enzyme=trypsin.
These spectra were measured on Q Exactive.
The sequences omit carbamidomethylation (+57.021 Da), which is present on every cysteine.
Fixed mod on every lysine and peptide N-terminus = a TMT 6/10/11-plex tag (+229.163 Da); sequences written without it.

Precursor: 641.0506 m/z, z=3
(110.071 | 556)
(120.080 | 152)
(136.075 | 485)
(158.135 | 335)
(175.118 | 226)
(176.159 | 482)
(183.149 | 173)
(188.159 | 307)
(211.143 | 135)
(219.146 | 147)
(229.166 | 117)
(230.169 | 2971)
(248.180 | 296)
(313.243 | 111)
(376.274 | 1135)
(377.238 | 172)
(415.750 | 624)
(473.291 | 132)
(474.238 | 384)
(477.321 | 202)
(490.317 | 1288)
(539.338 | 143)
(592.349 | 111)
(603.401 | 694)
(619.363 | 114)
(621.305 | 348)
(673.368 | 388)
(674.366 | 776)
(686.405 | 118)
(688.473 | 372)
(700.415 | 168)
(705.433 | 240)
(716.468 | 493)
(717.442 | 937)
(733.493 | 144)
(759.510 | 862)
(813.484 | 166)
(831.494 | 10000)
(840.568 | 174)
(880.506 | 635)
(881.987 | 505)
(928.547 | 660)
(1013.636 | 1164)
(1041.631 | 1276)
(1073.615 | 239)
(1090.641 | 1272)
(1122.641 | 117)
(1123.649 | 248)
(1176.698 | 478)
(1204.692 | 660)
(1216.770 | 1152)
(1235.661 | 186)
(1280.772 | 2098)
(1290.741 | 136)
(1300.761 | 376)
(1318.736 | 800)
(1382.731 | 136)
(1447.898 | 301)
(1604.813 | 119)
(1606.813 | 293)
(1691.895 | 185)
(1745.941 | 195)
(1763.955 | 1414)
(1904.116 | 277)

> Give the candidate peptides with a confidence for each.
KEDPLYNLNK, probability 99%

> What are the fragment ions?
immonium Y 136.075, int. PL-CO 183.149, int. PL 211.143, intact tag 230.169, y1 376.274, y2-NH3 473.291, y2 490.317, y3 603.401, a2 688.473, y4-NH3 700.415, b2 716.468, y4 717.442, b3-H2O 813.484, b3 831.494, y5 880.506, b4 928.547, a5 1013.636, b5 1041.631, y7-NH3 1073.615, y7 1090.641, a6 1176.698, b6 1204.692, a7 1290.741, b7 1318.736

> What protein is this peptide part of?
Alpha actinin (NEMVEDRAFT_v1g206855, A7S4X0), residues 194 to 203.